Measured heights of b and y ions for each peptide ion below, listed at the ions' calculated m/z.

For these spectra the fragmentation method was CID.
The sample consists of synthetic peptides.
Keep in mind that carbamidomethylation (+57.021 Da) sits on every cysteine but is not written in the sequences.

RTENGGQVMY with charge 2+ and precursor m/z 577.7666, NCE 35
487.23, 9999 (b9(2+)); 842.41, 6684 (b8); 421.71, 3440 (b8(2+))
973.45, 2481 (b9); 313.12, 2467 (y2); 743.34, 1492 (b7)
182.08, 799 (y1); 412.19, 627 (y3); 501.24, 266 (b4)
387.20, 219 (b3); 615.28, 182 (b6); 372.18, 170 (b7(2+))
768.33, 162 (y7); 540.25, 137 (y4); 654.29, 135 (y6)
558.26, 130 (b5); 597.27, 61 (y5); 897.38, 37 (y8)
258.16, 34 (b2); 308.15, 33 (b6(2+))

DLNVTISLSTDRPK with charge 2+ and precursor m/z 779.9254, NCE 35
903.49, 9999 (y8); 1117.62, 8324 (y10); 703.37, 4809 (y6)
1016.57, 4465 (y9); 665.87, 3889 (y12(2+)); 722.41, 3371 (y13(2+))
400.27, 2514 (y3); 816.46, 2330 (y7); 1315.69, 1741 (b12)
343.16, 1721 (b3); 616.34, 1673 (y5); 608.85, 1225 (y11(2+))
442.23, 1125 (b4); 543.28, 956 (b5); 559.31, 888 (y10(2+))
943.51, 825 (b9); 1216.69, 818 (y11); 515.29, 655 (y4)
656.36, 620 (b6); 743.39, 521 (b7); 856.48, 450 (b8)
1159.58, 422 (b11); 1330.73, 393 (y12); 244.17, 391 (y2)
229.12, 230 (b2); 452.25, 193 (y8(2+)); 1044.56, 145 (b10)
1412.74, 122 (b13); 658.35, 121 (b12(2+))

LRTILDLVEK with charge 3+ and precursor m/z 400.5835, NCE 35
603.33, 9999 (y5); 375.22, 6713 (y3); 484.32, 6567 (b4)
299.21, 6542 (b5(2+)); 356.72, 5751 (b6(2+)); 413.26, 4997 (b7(2+))
358.71, 3921 (y6(2+)); 488.31, 3283 (y4); 302.17, 2854 (y5(2+))
597.41, 2522 (b5); 716.42, 2522 (y6); 244.66, 2335 (y4(2+))
712.44, 2114 (b6); 276.16, 1795 (y2); 242.67, 1767 (b4(2+))
462.80, 1033 (b8(2+)); 527.32, 836 (b9(2+)); 270.19, 716 (b2)
371.24, 542 (b3); 825.52, 403 (b7); 543.83, 351 (y9(2+))
147.11, 328 (y1); 465.78, 313 (y8(2+)); 188.12, 229 (y3(2+))
415.26, 116 (y7(2+)); 186.12, 74 (b3(2+))

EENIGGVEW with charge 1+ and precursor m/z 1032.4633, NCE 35
828.37, 9999 (b8); 699.33, 5068 (b7); 547.25, 2162 (y5)
774.38, 1691 (y7); 660.34, 1534 (y6); 600.26, 810 (b6)
486.22, 649 (b4); 490.23, 545 (y4); 543.24, 475 (b5)
373.14, 268 (b3); 903.42, 228 (y8); 334.14, 157 (y2)
433.21, 53 (y3)

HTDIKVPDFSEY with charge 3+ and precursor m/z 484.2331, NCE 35
635.31, 9999 (b11(2+)); 182.08, 2407 (y1); 467.22, 1116 (b4)
570.79, 922 (b10(2+)); 527.27, 916 (b9(2+)); 354.14, 367 (b3)
398.16, 214 (y3); 239.11, 209 (b2); 347.70, 207 (b6(2+))
311.12, 194 (y2); 757.30, 159 (y6); 453.74, 158 (b8(2+))
298.16, 146 (b5(2+)); 549.28, 144 (y9(2+)); 545.22, 90 (y4)
856.37, 84 (y7); 396.22, 83 (b7(2+)); 660.25, 46 (y5)
595.32, 39 (b5); 657.32, 17 (y11(2+)); 606.79, 7 (y10(2+))
694.39, 7 (b6); 234.12, 6 (b4(2+))

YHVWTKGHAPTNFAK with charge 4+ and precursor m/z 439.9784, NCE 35
339.18, 9999 (y6(2+)); 531.95, 8490 (y14(3+)); 505.25, 4819 (b8(2+))
486.26, 4523 (y13(3+)); 301.13, 4509 (b2); 537.60, 4082 (b14(3+))
400.20, 3049 (b3); 540.77, 2983 (b9(2+)); 677.36, 2866 (y6)
586.28, 2583 (b4); 586.31, 2583 (y11(2+)); 408.21, 2529 (b6(2+))
374.70, 1933 (y7(2+)); 580.31, 1904 (y5); 696.84, 1824 (b12(2+))
365.22, 1680 (y3); 535.79, 1632 (y10(2+)); 147.11, 1616 (y1)
479.26, 1459 (y4); 360.85, 1266 (b9(3+)); 770.38, 1180 (b13(2+))
513.92, 1112 (b13(3+)); 679.35, 1029 (y12(2+)); 357.53, 950 (y10(3+))
471.74, 611 (y9(2+)); 337.17, 608 (b8(3+)); 453.24, 583 (y12(3+))
344.17, 581 (b5(2+)); 589.30, 549 (b10(2+)); 218.15, 361 (y2)
240.13, 346 (y4(2+)); 748.40, 243 (y7); 183.11, 215 (y3(2+))
291.49, 210 (b7(3+)); 687.32, 197 (b5); 443.23, 82 (y8(2+))
815.42, 76 (b6); 872.44, 61 (b7); 1080.54, 29 (b9)
805.90, 29 (b14(2+)); 797.42, 24 (y14(2+))

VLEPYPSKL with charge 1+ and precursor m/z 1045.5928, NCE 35
704.40, 9999 (y6); 444.28, 5649 (y4); 914.50, 834 (b8)
833.44, 563 (y7); 602.32, 526 (b5); 607.34, 462 (y5)
786.40, 299 (b7); 347.23, 210 (y3); 946.52, 198 (y8)
699.37, 154 (b6); 439.26, 107 (b4); 342.20, 68 (b3)

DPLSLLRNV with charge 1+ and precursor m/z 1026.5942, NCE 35
911.57, 9999 (y8); 614.40, 256 (y5); 795.47, 182 (b7)
814.51, 178 (y7); 639.37, 77 (b6); 701.43, 57 (y6)
501.31, 38 (y4); 526.29, 21 (b5); 388.23, 13 (y3)
413.20, 9 (b4); 326.17, 5 (b3)

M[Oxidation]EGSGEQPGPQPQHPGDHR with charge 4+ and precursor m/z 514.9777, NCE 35
441.55, 9999 (y12(3+)); 661.82, 6225 (y12(2+)); 584.78, 3371 (y10(2+))
735.26, 1800 (b7); 607.20, 1472 (b6); 390.19, 925 (y10(3+))
613.29, 657 (y11(2+)); 484.23, 626 (y4); 484.24, 626 (y13(3+))
312.18, 569 (y2); 472.23, 521 (y8(2+)); 478.16, 453 (b5)
718.34, 328 (y6); 421.14, 274 (b4); 240.12, 156 (y6(3+))
889.34, 149 (b9); 427.20, 123 (y3); 277.09, 111 (b2)
315.15, 111 (y8(3+)); 575.27, 106 (y16(3+)); 637.29, 99 (y18(3+))
581.28, 90 (y5); 409.20, 80 (y11(3+)); 536.26, 75 (y9(2+))
628.26, 72 (b18(3+)); 291.14, 52 (y5(2+)); 282.80, 50 (y7(3+))
175.12, 49 (y1); 334.11, 45 (b3); 527.25, 43 (y14(3+))
738.81, 40 (b14(2+)); 873.36, 30 (b17(2+)); 546.26, 30 (y15(3+))
790.37, 24 (y14(2+)); 214.11, 17 (y3(2+)); 787.34, 16 (b15(2+))
862.40, 14 (y16(2+)); 943.45, 14 (y8); 1114.45, 13 (b11)
194.43, 9 (y5(3+)); 846.40, 5 (y7); 832.31, 5 (b8)
890.91, 4 (y17(2+))

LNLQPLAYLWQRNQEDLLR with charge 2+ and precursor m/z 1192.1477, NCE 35
1212.68, 9999 (b10); 1983.01, 7377 (b16); 401.29, 6069 (y3)
1171.62, 2861 (y9); 958.01, 2573 (y15(2+)); 1340.74, 2367 (b11)
516.31, 2289 (y4); 887.46, 2246 (y7); 1078.58, 2125 (y17(2+))
1867.98, 1870 (b15); 1026.60, 1517 (b9); 1496.84, 1146 (b12)
1135.61, 953 (y18(2+)); 1043.56, 740 (y8); 913.51, 716 (b8)
773.42, 627 (y6); 1610.88, 599 (b13); 645.36, 478 (y5)
817.43, 474 (y12(2+)); 1022.04, 463 (y16(2+)); 1470.78, 347 (y11)
750.45, 325 (b7); 1738.94, 322 (b14); 1357.70, 316 (y10)
1633.84, 296 (y12); 934.49, 272 (b15(2+)); 1915.02, 271 (y15)
679.35, 265 (y10(2+)); 679.41, 265 (b6); 735.89, 237 (y11(2+))
586.31, 233 (y9(2+)); 469.28, 216 (b4); 1048.55, 215 (b17(2+))
341.22, 179 (b3); 566.33, 159 (b5); 909.49, 139 (y14(2+))
1105.09, 109 (b18(2+)); 1817.97, 79 (y14); 1704.88, 70 (y13)

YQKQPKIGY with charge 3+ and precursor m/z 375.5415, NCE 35
577.33, 9999 (y5); 417.25, 6640 (y7(2+)); 472.27, 5410 (b8(2+))
292.13, 4170 (b2); 420.22, 4018 (b3); 289.17, 3720 (y5(2+))
481.28, 3376 (y8(2+)); 274.64, 3237 (b4(2+)); 182.08, 2467 (y1)
443.76, 1479 (b7(2+)); 239.10, 1078 (y2); 548.28, 893 (b4)
480.28, 480 (y4); 352.19, 445 (y3); 387.22, 443 (b6(2+))
353.20, 288 (y6(2+)); 323.17, 157 (b5(2+)); 705.39, 95 (y6)
210.62, 94 (b3(2+)); 645.34, 31 (b5); 773.43, 22 (b6)

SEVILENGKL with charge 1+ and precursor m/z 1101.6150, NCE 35
542.32, 9999 (b5); 970.52, 9145 (b9); 673.39, 9086 (y6)
786.47, 8363 (y7); 885.54, 7602 (y8); 842.43, 6782 (b8)
671.36, 6567 (b6); 431.26, 5258 (y4); 560.30, 5200 (y5)
429.23, 3791 (b4); 316.15, 1077 (b3); 785.40, 925 (b7)
317.22, 310 (y3)

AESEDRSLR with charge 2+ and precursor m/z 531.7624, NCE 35
431.72, 9999 (y7(2+)); 266.17, 4714 (y4(2+)); 888.41, 3003 (b8)
323.69, 2361 (y5(2+)); 375.24, 1482 (y3); 175.12, 1459 (y1)
496.24, 1346 (y8(2+)); 201.09, 990 (b2); 288.12, 734 (b3)
288.20, 734 (y2); 688.29, 694 (b6); 862.44, 636 (y7)
417.16, 604 (b4); 646.36, 555 (y5); 444.71, 398 (b8(2+))
532.19, 198 (b5); 775.32, 147 (b7); 775.41, 147 (y6)
388.16, 104 (b7(2+)); 388.21, 104 (y6(2+))